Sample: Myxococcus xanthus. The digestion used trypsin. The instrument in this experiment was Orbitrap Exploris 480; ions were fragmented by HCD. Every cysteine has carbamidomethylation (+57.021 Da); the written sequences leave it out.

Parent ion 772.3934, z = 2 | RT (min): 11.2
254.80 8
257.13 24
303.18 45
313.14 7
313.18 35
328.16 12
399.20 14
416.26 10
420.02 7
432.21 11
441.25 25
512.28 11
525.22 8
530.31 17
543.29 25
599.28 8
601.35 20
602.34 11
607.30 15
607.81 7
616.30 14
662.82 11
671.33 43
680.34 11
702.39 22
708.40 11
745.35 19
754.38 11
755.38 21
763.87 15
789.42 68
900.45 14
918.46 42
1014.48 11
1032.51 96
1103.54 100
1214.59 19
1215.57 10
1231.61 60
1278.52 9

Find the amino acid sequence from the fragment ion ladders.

The precursor has m/z 772.3934 and charge 2+, which gives a neutral mass of 1542.772 Da.

y ladder, starting at 19.018 for water plus a proton, read from the C-terminus:
y(n) 303.18: +284.16 = a gap that could be Q + R
y(n) 416.26: +113.08 = L/I
y(n) 530.31: +114.05 = N
y(n) 601.35: +71.04 = A
y(n) 702.39: +101.04 = T
y(n) 789.42: +87.03 = S
y(n) 918.46: +129.04 = E
y(n) 1032.51: +114.05 = N
y(n) 1103.54: +71.03 = A
y(n) 1231.61: +128.07 = Q
What is left from the last y ion to MH+: 312.17 = an unresolved gap

Starting from a proton (1.007), the b series reads from the N-terminus:
b(n) 313.18: +312.17 = an unresolved gap
b(n) 441.25: +128.07 = Q
b(n) 512.28: +71.03 = A
b(n) 755.38: +243.10 = a gap that could be D + Q, or E + N, or G + W
b(n) 1014.48: +259.10 = a gap that could be C(+57.02) + V, or M + Q

Together the steps give {312.17}QANESTANL{284.16}, with each open stretch written as its mass. L is written for L/I.

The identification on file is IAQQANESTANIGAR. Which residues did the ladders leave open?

The gap of 312.17 is IAQ, calculated 312.180.
The gap of 284.16 is GAR, calculated 284.160.
The peptide's calculated mass is 1542.775 Da.

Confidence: very high
What each peak is:
ion	m/z
y11	1103.54
y10	1032.51
y8	789.42
y12	1231.61
y3	303.18
y13-18^2+	671.33
y9	918.46
b3	313.18
b4	441.25
int QQ	257.13
y7	702.39
b7	755.38
y6	601.35
y12-17	1214.59
y5	530.31
y12-18^2+	607.30
y9-18	900.45
int AQQA	399.20
y12^2+	616.30
int AQQ	328.16
b10	1014.48
b5	512.28
y13^2+	680.34
y4	416.26